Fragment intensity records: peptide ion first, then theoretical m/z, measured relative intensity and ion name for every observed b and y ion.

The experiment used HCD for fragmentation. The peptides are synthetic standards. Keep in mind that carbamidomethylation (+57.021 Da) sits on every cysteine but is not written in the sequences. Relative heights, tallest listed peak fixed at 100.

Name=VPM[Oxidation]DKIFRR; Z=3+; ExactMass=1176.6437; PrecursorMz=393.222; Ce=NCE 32
* 175.119|56 "y(1)"
* 197.128|3 "b(2)"
* 239.648|1 "y(3)²⁺"
* 296.190|7 "y(4)²⁺"
* 331.220|3 "y(2)"
* 360.237|100 "y(5)²⁺"
* 417.751|68 "y(6)²⁺"
* 478.288|11 "y(3)"
* 491.269|53 "y(7)²⁺"
* 539.795|38 "y(8)²⁺"
* 591.373|8 "y(4)"
* 719.468|4 "y(5)"
* 834.494|5 "y(6)"

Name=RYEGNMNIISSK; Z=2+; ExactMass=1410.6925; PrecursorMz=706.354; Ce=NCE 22
* 147.113|67 "y(1)"
* 234.145|45 "y(2)"
* 321.177|100 "y(3)"
* 434.261|46 "y(4)"
* 449.214|27 "b(3)"
* 489.727|44 "b(8)²⁺"
* 546.269|25 "b(9)²⁺"
* 865.362|30 "b(7)"
* 963.493|21 "y(9)"
* 978.446|90 "b(8)"
* 1091.530|80 "b(9)"
* 1092.535|47 "y(10)"
* 1178.562|42 "b(10)"
* 1265.594|29 "b(11)"

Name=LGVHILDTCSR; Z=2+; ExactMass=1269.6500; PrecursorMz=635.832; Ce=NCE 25
* 171.113|2 "b(2)"
* 175.119|3 "y(1)"
* 262.151|2 "y(2)"
* 270.181|2 "b(3)"
* 407.240|40 "b(4)"
* 422.182|2 "y(3)"
* 425.245|1 "b(8)²⁺"
* 432.716|1 "y(7)²⁺"
* 501.245|100 "y(8)²⁺"
* 520.324|42 "b(5)"
* 523.229|26 "y(4)"
* 550.779|19 "y(9)²⁺"
* 579.290|20 "y(10)²⁺"
* 633.408|15 "b(6)"
* 638.256|28 "y(5)"
* 748.435|14 "b(7)"
* 751.340|79 "y(6)"
* 849.483|1 "b(8)"
* 864.424|47 "y(7)"
* 1001.483|10 "y(8)"
* 1009.514|2 "b(9)"
* 1096.546|1 "b(10)"
* 1100.552|1 "y(9)"

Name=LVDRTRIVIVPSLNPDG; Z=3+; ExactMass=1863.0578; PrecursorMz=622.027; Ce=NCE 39
* 191.066|6 "y(2)"
* 213.160|7 "b(2)"
* 288.119|100 "y(3)"
* 328.187|2 "b(3)"
* 371.222|12 "b(6)²⁺"
* 402.162|2 "y(4)"
* 427.764|5 "b(7)²⁺"
* 477.298|22 "b(8)²⁺"
* 484.288|3 "b(4)"
* 533.840|40 "b(9)²⁺"
* 583.374|56 "b(10)²⁺"
* 631.901|10 "b(11)²⁺"
* 675.417|68 "b(12)²⁺"
* 731.959|20 "b(13)²⁺"
* 788.980|58 "b(14)²⁺"
* 837.507|7 "b(15)²⁺"
* 953.589|2 "b(8)"
* 1066.673|3 "b(9)"
* 1165.742|3 "b(10)"

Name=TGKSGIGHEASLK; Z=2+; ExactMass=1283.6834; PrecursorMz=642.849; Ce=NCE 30
* 147.113|29 "y(1)"
* 159.076|4 "b(2)"
* 287.171|23 "b(3)"
* 347.229|5 "y(3)"
* 374.203|21 "b(4)"
* 418.266|20 "y(4)"
* 431.225|5 "b(5)"
* 499.767|6 "y(10)²⁺"
* 513.254|7 "b(11)²⁺"
* 544.309|23 "b(6)"
* 547.309|14 "y(5)"
* 563.814|61 "y(11)²⁺"
* 569.796|21 "b(12)²⁺"
* 592.325|33 "y(12)²⁺"
* 601.330|4 "b(7)"
* 684.367|12 "y(6)"
* 738.389|6 "b(8)"
* 741.389|60 "y(7)"
* 854.473|15 "y(8)"
* 867.432|12 "b(9)"
* 911.495|44 "y(9)"
* 938.469|7 "b(10)"
* 998.527|100 "y(10)"
* 1025.501|6 "b(11)"
* 1138.585|17 "b(12)"

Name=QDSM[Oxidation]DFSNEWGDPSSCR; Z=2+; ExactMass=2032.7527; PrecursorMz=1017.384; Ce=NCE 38
* 175.119|5 "y(1)"
* 244.093|4 "b(2)"
* 331.125|3 "b(3)"
* 335.150|3 "y(2)"
* 422.182|4 "y(3)"
* 509.214|2 "y(4)"
* 606.266|100 "y(5)"
* 721.293|2 "y(6)"
* 721.294|2 "y(12)²⁺"
* 778.315|8 "y(7)"
* 964.394|10 "y(8)"
* 1093.437|3 "y(9)"
* 1207.480|3 "y(10)"
* 1294.512|6 "y(11)"
* 1441.580|2 "y(12)"
* 1556.607|1 "y(13)"

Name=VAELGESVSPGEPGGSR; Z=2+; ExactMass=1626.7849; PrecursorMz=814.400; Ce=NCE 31
* 171.113|28 "b(2)"
* 175.119|3 "y(1)"
* 262.151|2 "y(2)"
* 300.155|49 "b(3)"
* 413.239|7 "b(4)"
* 470.261|5 "b(5)"
* 473.247|69 "y(5)"
* 599.304|9 "b(6)"
* 602.289|2 "y(6)"
* 659.311|8 "y(7)"
* 686.336|6 "b(7)"
* 756.363|87 "y(8)"
* 785.404|4 "b(8)"
* 843.396|100 "y(9)"
* 872.436|3 "b(9)"
* 942.464|31 "y(10)"
* 1029.496|43 "y(11)"
* 1158.539|15 "y(12)"
* 1215.560|52 "y(13)"
* 1328.644|10 "y(14)"
* 1457.687|3 "y(15)"

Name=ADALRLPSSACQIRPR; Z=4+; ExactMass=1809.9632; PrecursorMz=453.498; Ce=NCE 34
* 175.119|11 "y(1)"
* 187.071|14 "b(2)"
* 214.640|1 "y(3)²⁺"
* 258.108|1 "b(3)"
* 271.182|2 "y(4)²⁺"
* 272.172|7 "y(2)"
* 335.211|1 "y(5)²⁺"
* 391.205|2 "y(10)³⁺"
* 415.227|3 "y(6)²⁺"
* 428.273|1 "y(3)"
* 450.745|3 "y(7)²⁺"
* 456.251|3 "b(9)²⁺"
* 480.933|8 "y(12)³⁺"
* 494.261|8 "y(8)²⁺"
* 518.628|24 "y(13)³⁺"
* 527.294|7 "b(5)"
* 537.777|14 "y(9)²⁺"
* 541.357|2 "y(4)"
* 542.307|100 "y(14)³⁺"
* 580.649|62 "y(15)³⁺"
* 586.304|29 "y(10)²⁺"
* 640.378|3 "b(6)"
* 642.846|9 "y(11)²⁺"
* 669.415|2 "y(5)"
* 692.356|1 "b(13)²⁺"
* 770.407|1 "b(14)²⁺"
* 777.438|1 "y(13)²⁺"
* 829.446|2 "y(6)"
* 911.495|2 "b(9)"